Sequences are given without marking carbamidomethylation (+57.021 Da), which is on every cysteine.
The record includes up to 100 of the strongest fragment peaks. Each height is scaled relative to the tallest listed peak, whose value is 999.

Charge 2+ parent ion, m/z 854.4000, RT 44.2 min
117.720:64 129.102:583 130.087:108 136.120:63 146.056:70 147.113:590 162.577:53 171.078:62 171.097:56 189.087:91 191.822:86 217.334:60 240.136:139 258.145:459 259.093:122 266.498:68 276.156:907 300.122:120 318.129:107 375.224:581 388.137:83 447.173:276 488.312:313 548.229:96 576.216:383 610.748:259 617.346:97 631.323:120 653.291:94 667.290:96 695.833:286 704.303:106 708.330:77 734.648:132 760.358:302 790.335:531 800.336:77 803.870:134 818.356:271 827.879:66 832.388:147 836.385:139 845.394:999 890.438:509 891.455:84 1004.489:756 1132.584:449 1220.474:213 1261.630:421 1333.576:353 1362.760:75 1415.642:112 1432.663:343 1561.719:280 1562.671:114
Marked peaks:
845.394 → prec-18^2
276.156 → y2
1004.489 → y9
147.113 → y1
129.102 → y1-18
375.224 → y3
890.438 → y8
258.145 → y2-18
1132.584 → y10
1261.630 → y11
576.216 → b5
1333.576 → b12
1432.663 → b13
488.312 → y4
760.358 → y13^2
695.833 → y12^2
447.173 → b4
818.356 → b7
610.748 → b11^2
1220.474 → b11
803.870 → y14^2
259.093 → EE internal
631.323 → y11^2
300.122 → b3-18
130.087 → y1-17
318.129 → b3
704.303 → b6
617.346 → y5
667.290 → b12^2
189.087 → b2
388.137 → EEE internal
800.336 → b7-18
171.078 → b2-18
Proposed peptides:
#1 TSEEEKNGSEELVEK (high, 99%)
PTMs: none | Monoisotopic mass: 1706.7847 Da | Backbone bonds with an ion: 12 of 14 | Source protein: Integrin-linked kinase-associated serine/threonine phosphatase 2C (ILKAP, Q9H0C8) | Protein's organism: Homo sapiens | Stretches of unproven order: G8-E10

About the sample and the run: Species: Homo sapiens. The sample: material: glioblastoma cell line cells. Precursors were fragmented using HCD.